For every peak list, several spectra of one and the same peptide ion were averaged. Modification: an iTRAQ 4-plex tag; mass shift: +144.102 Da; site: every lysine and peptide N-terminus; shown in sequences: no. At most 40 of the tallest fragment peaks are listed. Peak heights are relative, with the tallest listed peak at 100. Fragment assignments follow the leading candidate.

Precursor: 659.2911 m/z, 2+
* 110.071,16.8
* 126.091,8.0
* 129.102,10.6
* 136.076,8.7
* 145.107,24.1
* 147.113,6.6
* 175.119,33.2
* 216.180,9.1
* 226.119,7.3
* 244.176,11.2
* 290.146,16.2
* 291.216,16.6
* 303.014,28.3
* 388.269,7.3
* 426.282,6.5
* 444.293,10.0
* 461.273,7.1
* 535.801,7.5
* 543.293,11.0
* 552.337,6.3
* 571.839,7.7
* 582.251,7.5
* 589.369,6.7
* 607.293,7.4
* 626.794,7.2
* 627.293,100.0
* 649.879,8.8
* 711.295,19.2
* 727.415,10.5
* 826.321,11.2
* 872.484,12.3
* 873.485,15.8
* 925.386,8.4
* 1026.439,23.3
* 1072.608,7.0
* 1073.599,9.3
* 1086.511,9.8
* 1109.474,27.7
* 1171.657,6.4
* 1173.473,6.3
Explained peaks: 136.076: Imm-Y, 145.107: intact tag, 175.119: y1, 290.146: y2, 543.293: b4-64, 582.251: y4, 607.293: b4, 627.293: parent-64(2+), 711.295: y5, 826.321: y6, 925.386: y7, 1026.439: y8
Peptide call: M[+15.9949]TVDEYEDR - 99%
Order not fixed by the main ion series: Y6-E7

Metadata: The sample was obtained from Plasmodium falciparum. Tandem mass spectra were obtained by HCD.